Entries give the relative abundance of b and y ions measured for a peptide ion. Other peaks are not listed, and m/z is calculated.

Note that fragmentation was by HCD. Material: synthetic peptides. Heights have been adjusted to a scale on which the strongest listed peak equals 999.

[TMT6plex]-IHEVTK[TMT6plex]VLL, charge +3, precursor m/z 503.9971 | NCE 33
132.1019 59 y1+
240.6602 264 b2++
245.1860 147 y2+
305.1815 999 b3++
343.2543 294 b1+
344.2544 29 y3+
354.7157 441 b4++
405.2396 294 b5++
480.3132 441 b2+
583.8685 587 b6++
584.3686 264 y8++
609.3558 323 b3+
633.4027 382 b7++
689.9448 88 b8++
701.5123 147 y4+
708.4242 29 b4+
802.5599 323 y5+
809.4719 29 b5+
901.6284 88 y6+

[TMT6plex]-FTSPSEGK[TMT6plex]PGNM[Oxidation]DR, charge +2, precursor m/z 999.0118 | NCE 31
175.1190 999 y1+
377.2386 599 b1+
478.2863 400 b2+
565.3184 599 b3+
705.2985 599 y6+
878.4457 599 b6+
911.9559 400 b13++
1119.5778 400 y8+
1292.7251 599 b8+
1432.7052 200 y11+
1822.9045 200 b13+

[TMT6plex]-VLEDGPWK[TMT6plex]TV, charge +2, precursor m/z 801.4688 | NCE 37
329.2386 759 b1+
442.3227 300 b2+
571.3653 250 b3+
576.3918 210 y3+
686.3922 999 b4+
692.4055 280 b8++
742.9293 110 b9++
743.4137 240 b5+
762.4711 40 y4+
840.4664 30 b6+
859.5239 130 y5+
916.5453 649 y6+
1026.5458 50 b7+
1031.5723 120 y7+
1160.6149 90 y8+
1273.6990 130 y9+

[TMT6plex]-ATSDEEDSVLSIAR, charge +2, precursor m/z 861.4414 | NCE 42
175.1190 999 y1+
246.1561 220 y2+
301.2073 619 b1+
359.2401 120 y3+
402.2550 260 b2+
446.2722 170 y4+
489.2870 140 b3+
559.3562 120 y5+
604.3140 649 b4+
658.4246 70 y6+
733.3566 350 b5+
745.4567 769 y7+
860.4836 130 y8+
862.3992 160 b6+
977.4261 350 b7+
989.5262 60 y9+
1064.4581 300 b8+
1118.5688 190 y10+
1163.5265 80 b9+
1233.5957 30 y11+
1276.6106 30 b10+
1320.6278 40 y12+
1421.6754 40 y13+

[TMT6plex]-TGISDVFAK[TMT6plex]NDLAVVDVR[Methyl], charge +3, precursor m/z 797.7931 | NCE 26
189.1346 20 y1+
288.2030 689 y2+
501.3234 10 b3+
689.4108 20 b9++
703.3824 50 b5+
785.4880 40 y7+
795.4643 10 y12++
803.9457 120 b11++
844.9985 90 y13++
860.4877 20 b12++
896.0063 30 b13++
945.5405 30 b14++
946.0280 30 y15++
995.0747 10 b15++
1031.0807 30 y17++
1052.5881 999 b16++
1102.1223 30 b17++

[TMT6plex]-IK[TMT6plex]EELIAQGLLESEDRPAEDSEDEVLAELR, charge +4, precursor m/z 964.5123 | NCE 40
175.1190 300 y1+
288.2030 420 y2+
343.2543 90 b1+
350.7597 40 b2++
415.2810 170 b3++
417.2456 30 y3+
479.8023 999 b4++
488.2827 70 y4+
536.3444 819 b5++
592.8864 519 b6++
601.3668 80 y5+
628.4049 320 b7++
692.4342 240 b8++
700.4352 110 y6+
720.9449 380 b9++
730.3329 10 y19+++
761.7702 10 b16+++
777.4870 110 b10++
786.8730 10 y14++
829.4778 280 y7+
834.0290 40 b11++
864.9236 250 y15++
898.5503 30 b12++
899.1567 10 b20+++
922.4371 90 y16++
944.5048 70 y8+
958.5974 140 b4+
986.9584 10 y17++
1009.5239 30 b23+++
1030.4744 110 y18++
1052.5381 20 b24+++
1064.1011 10 b15++
1071.6814 140 b5+
1094.9956 60 y19++
1151.5377 90 y20++
1160.5793 240 y10+
1171.5984 10 y29+++
1184.7655 80 b6+
1208.0797 30 y21++
1227.6434 10 b29+++
1236.5905 100 y22++
1255.8026 50 b7+
1275.6063 50 y11+
1300.6198 30 y23++
1336.1383 70 y24++
1392.6803 30 y25++
1404.6489 20 y12+
1449.2224 10 y26++
1475.6860 20 y13+
1513.7437 20 y27++
1572.7388 110 y14+
1578.2650 20 y28++

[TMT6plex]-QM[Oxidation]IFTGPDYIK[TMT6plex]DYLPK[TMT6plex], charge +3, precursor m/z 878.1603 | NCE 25
358.2288 114 b1+
376.2757 386 y1+
473.3285 431 y2+
586.4125 68 y3+
611.3840 68 y6++
618.3483 91 b3+
749.4759 999 y4+
765.4167 91 b4+
855.4976 295 y10++
864.5028 91 y5+
866.4644 114 b5+
884.0083 159 y11++
884.9890 204 b11++
934.5321 136 y12++
942.5025 500 b12++
1008.0663 114 y13++
1024.0342 114 b13++
1064.6084 91 y14++
1080.5762 568 b14++
1135.5656 363 b8+
1138.1261 159 y15++

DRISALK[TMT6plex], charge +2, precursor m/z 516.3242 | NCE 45
272.1353 324 b2+
376.2757 999 y1+
385.2194 56 b3+
458.8107 225 y6++
472.2514 42 b4+
489.3598 352 y2+
543.2885 98 b5+
560.3969 197 y3+
647.4290 605 y4+
656.3726 113 b6+
760.5130 239 y5+

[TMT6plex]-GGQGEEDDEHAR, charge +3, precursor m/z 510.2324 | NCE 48
175.1190 729 y1+
192.1111 240 y3++
246.1561 559 y2+
287.1917 250 b1+
344.2131 999 b2+
383.2150 529 y3+
472.2717 769 b3+
512.2576 779 y4+
529.2932 809 b4+
627.2845 300 y5+
658.3358 260 b5+
742.3115 240 y6+
787.3784 70 b6+

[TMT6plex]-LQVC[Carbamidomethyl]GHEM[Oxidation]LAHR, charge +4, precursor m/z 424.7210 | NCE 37
156.5926 60 y2++
175.1190 490 y1+
192.1111 30 y3++
312.1779 360 y2+
343.2543 999 b1+
383.2150 340 y3+
455.2216 110 y7++
462.7498 70 b6++
471.3128 909 b2+
483.7323 60 y8++
496.2990 170 y4+
527.2711 90 b7++
563.7477 60 y9++
570.3813 140 b3+
600.7888 50 b8++
643.3344 80 y5+
730.4119 20 b4+
772.3770 110 y6+
787.4333 40 b5+
966.4574 10 y8+

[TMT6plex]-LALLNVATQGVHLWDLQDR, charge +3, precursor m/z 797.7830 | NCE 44
175.1190 400 y1+
343.2543 350 b1+
414.2914 619 b2+
418.2045 50 y3+
527.3754 919 b3+
531.2885 519 y4+
640.4595 589 b4+
646.3155 90 y5+
754.5024 999 b5+
832.3948 250 y6+
853.5709 160 b6+
924.6080 120 b7+
945.4789 200 y7+
1025.6556 50 b8+
1082.5377 120 y8+
1210.7357 40 b10+
1238.6277 70 y10+
1366.6863 30 y11+
1467.7339 30 y12+
1538.7710 30 y13+